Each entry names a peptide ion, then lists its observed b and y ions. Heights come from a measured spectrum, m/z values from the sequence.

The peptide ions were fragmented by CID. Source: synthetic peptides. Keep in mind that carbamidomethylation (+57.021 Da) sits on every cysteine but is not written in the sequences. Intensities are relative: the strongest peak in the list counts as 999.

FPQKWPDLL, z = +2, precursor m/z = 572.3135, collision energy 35
245.128|148 <b2>;245.186|148 <y2>;251.145|6 <b4²⁺>;344.184|96 <b5²⁺>;360.213|2 <y3>;
373.187|30 <b3>;386.224|6 <y6²⁺>;450.224|157 <b7²⁺>;450.253|157 <y7²⁺>;457.266|187 <y4>;
498.779|999 <y8²⁺>;501.282|63 <b4>;506.766|547 <b8²⁺>;643.345|75 <y5>;687.361|111 <b5>;
771.440|133 <y6>;784.414|21 <b6>;899.441|200 <b7>;899.499|200 <y7>;996.551|21 <y8>;
1012.525|50 <b8>

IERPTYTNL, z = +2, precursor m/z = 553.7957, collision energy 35
243.134|79 <b2>;246.145|189 <y2>;299.171|1 <b5²⁺>;347.193|222 <y3>;380.703|38 <b6²⁺>;
399.235|502 <b3>;431.227|122 <b7²⁺>;432.732|11 <y7²⁺>;488.248|999 <b8²⁺>;496.288|20 <b4>;
497.254|60 <y8²⁺>;510.256|92 <y4>;597.336|140 <b5>;611.304|6 <y5>;708.356|425 <y6>;
760.399|543 <b6>;861.446|552 <b7>;864.457|165 <y7>;975.489|163 <b8>;993.500|37 <y8>

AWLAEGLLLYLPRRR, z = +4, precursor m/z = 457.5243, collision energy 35
175.119|2 <y1>;195.463|1 <y4³⁺>;233.158|1 <y5³⁺>;244.164|1 <y3²⁺>;258.124|148 <b2>;
287.512|1 <y6³⁺>;292.691|8 <y4²⁺>;325.207|43 <y7³⁺>;331.220|1 <y2>;349.233|20 <y5²⁺>;
362.901|104 <y8³⁺>;371.208|35 <b3>;400.596|10 <y9³⁺>;419.603|15 <y10³⁺>;430.764|208 <y6²⁺>;
442.245|6 <b4>;462.617|5 <y11³⁺>;486.296|127 <y12³⁺>;487.306|372 <y7²⁺>;487.321|372 <y3>;
523.991|999 <y13³⁺>;543.848|166 <y8²⁺>;571.287|5 <b5>;600.390|11 <y9²⁺>;628.309|102 <b6>;
628.901|102 <y10²⁺>;693.422|152 <y11²⁺>;697.458|1 <y5>;728.941|39 <y12²⁺>;741.393|67 <b7>;
748.935|1 <b13²⁺>;785.483|2 <y13²⁺>;854.477|24 <b8>;967.561|1 <b9>;1130.625|1 <b10>

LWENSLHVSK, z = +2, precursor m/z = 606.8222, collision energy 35
234.145|80 <y2>;292.182|2 <y5²⁺>;300.171|309 <b2>;333.213|101 <y3>;392.719|6 <y7²⁺>;
429.213|58 <b3>;440.719|6 <b7²⁺>;457.241|45 <y8²⁺>;470.272|547 <y4>;490.253|17 <b8²⁺>;
543.256|30 <b4>;550.280|410 <y9²⁺>;583.356|72 <y5>;630.288|18 <b5>;670.388|99 <y6>;
743.372|64 <b6>;784.431|385 <y7>;880.431|147 <b7>;913.474|999 <y8>;979.500|232 <b8>;
1066.532|93 <b9>;1099.553|37 <y9>

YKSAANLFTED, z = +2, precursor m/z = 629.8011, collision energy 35
261.140|28 <b5²⁺>;263.087|123 <y2>;292.166|166 <b2>;318.161|9 <b6²⁺>;364.135|338 <y3>;
379.198|57 <b3>;448.237|48 <b8²⁺>;450.235|132 <b4>;511.203|581 <y4>;521.272|297 <b5>;
548.269|81 <y10²⁺>;563.282|999 <b10²⁺>;635.315|36 <b6>;738.330|245 <y6>;748.399|726 <b7>;
809.368|141 <y7>;880.405|63 <y8>;895.467|886 <b8>;967.437|247 <y9>;996.515|532 <b9>;
1095.532|14 <y10>;1125.557|64 <b10>

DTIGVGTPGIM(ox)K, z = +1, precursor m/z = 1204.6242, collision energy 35
387.187|9 <b4>;407.232|9 <y3>;464.254|18 <y4>;486.256|21 <b5>;543.277|130 <b6>;
561.307|999 <y5>;644.325|96 <b7>;662.354|84 <y6>;719.376|298 <y7>;741.378|6 <b8>;
798.399|20 <b9>;818.444|75 <y8>;875.466|387 <y9>;911.483|141 <b10>;988.550|102 <y10>;
1058.519|68 <b11>;1089.597|628 <y11>

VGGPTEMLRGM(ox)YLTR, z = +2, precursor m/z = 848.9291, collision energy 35
276.167|125 <y2>;311.171|48 <b4>;389.251|164 <y3>;412.219|62 <b5>;456.740|72 <y7²⁺>;
471.247|26 <b9²⁺>;499.758|38 <b10²⁺>;513.282|73 <y8²⁺>;541.262|149 <b6>;552.314|309 <y4>;
573.276|280 <b11²⁺>;578.802|996 <y9²⁺>;643.323|152 <y10²⁺>;654.807|156 <b12²⁺>;672.302|131 <b7>;
699.349|213 <y5>;711.349|176 <b13²⁺>;742.373|409 <y12²⁺>;756.371|855 <y6>;761.873|175 <b14²⁺>;
770.884|841 <y13²⁺>;785.386|999 <b8>;799.395|429 <y14²⁺>;912.472|63 <y7>;941.487|801 <b9>;
998.509|319 <b10>;1025.556|15 <y8>;1145.544|291 <b11>;1156.597|128 <y9>;1285.639|38 <y10>;
1308.608|155 <b12>;1386.687|7 <y11>;1421.692|165 <b13>;1522.739|407 <b14>;1540.761|188 <y13>

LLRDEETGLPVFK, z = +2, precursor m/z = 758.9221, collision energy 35
227.175|3 <b2>;294.181|207 <y2>;330.708|1 <y6²⁺>;381.231|3 <y7²⁺>;383.277|31 <b3>;
393.250|19 <y3>;429.222|6 <b7²⁺>;457.733|18 <b8²⁺>;490.302|487 <y4>;498.303|79 <b4>;
510.274|1 <y9²⁺>;514.275|38 <b9²⁺>;562.801|46 <b10²⁺>;603.386|40 <y5>;612.335|37 <b11²⁺>;
627.346|107 <b5>;645.838|34 <y11²⁺>;660.408|42 <y6>;685.869|11 <b12²⁺>;702.380|20 <y12²⁺>;
761.456|2 <y7>;857.436|40 <b7>;890.498|45 <y8>;914.458|120 <b8>;1019.541|50 <y9>;
1027.542|999 <b9>;1124.595|15 <b10>;1134.568|43 <y10>;1223.663|422 <b11>;1290.669|5 <y11>;
1370.731|160 <b12>;1403.753|1 <y12>

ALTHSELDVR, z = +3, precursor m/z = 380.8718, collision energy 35
137.597|1 <y2²⁺>;175.119|4 <y1>;185.128|85 <b2>;195.111|5 <y3²⁺>;212.121|1 <b4²⁺>;
251.653|19 <y4²⁺>;255.637|1 <b5²⁺>;274.187|142 <y2>;286.176|1 <b3>;316.174|1 <y5²⁺>;
320.158|21 <b6²⁺>;359.690|8 <y6²⁺>;376.701|1 <b7²⁺>;389.214|55 <y3>;423.235|4 <b4>;
428.220|9 <y7²⁺>;434.214|67 <b8²⁺>;478.743|999 <y8²⁺>;502.298|33 <y4>;535.285|49 <y9²⁺>;
631.341|1 <y5>;639.310|22 <b6>;718.373|10 <y6>;752.394|2 <b7>;855.432|1 <y7>;
867.421|1 <b8>

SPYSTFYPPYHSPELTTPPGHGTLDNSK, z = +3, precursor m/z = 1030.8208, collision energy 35
339.177|3 <y6²⁺>;348.155|47 <b3>;348.188|47 <y3>;367.688|9 <y7²⁺>;435.187|6 <b4>;
436.217|4 <y8²⁺>;463.215|28 <y4>;513.254|21 <y10²⁺>;536.235|12 <b5>;561.781|311 <y11²⁺>;
576.299|12 <y5>;612.304|58 <y12²⁺>;662.828|19 <y13²⁺>;677.346|19 <y6>;683.304|56 <b6>;
714.317|18 <b12²⁺>;734.368|72 <y7>;762.843|4 <b13²⁺>;827.365|21 <b14²⁺>;832.418|68 <y16²⁺>;
846.367|138 <b7>;871.427|31 <y8>;875.934|59 <y17²⁺>;883.907|59 <b15²⁺>;928.448|25 <y9>;
934.430|21 <b16²⁺>;943.420|30 <b8>;944.463|53 <y18²⁺>;984.954|125 <b17²⁺>;1040.472|8 <b9>;
1074.521|67 <y20²⁺>;1122.554|999 <y11>;1123.048|999 <y21²⁺>;1179.047|87 <b21²⁺>;1203.536|16 <b10>;
1204.579|468 <y22²⁺>;1207.558|14 <b22²⁺>;1223.601|44 <y12>;1278.114|196 <y23²⁺>;1314.624|33 <b24²⁺>;
1324.649|49 <y13>;1328.638|99 <y24²⁺>;1340.595|33 <b11>;1372.137|67 <b25²⁺>;1372.154|67 <y25²⁺>;
1427.627|34 <b12>;1437.733|25 <y14>;1472.675|30 <b27²⁺>;1502.212|3 <y27²⁺>;1524.679|18 <b13>;
1653.722|15 <b14>;1663.829|21 <y16>;1750.861|12 <y17>;1766.806|2 <b15>;1867.854|8 <b16>;
1887.920|2 <y18>;1968.901|25 <b17>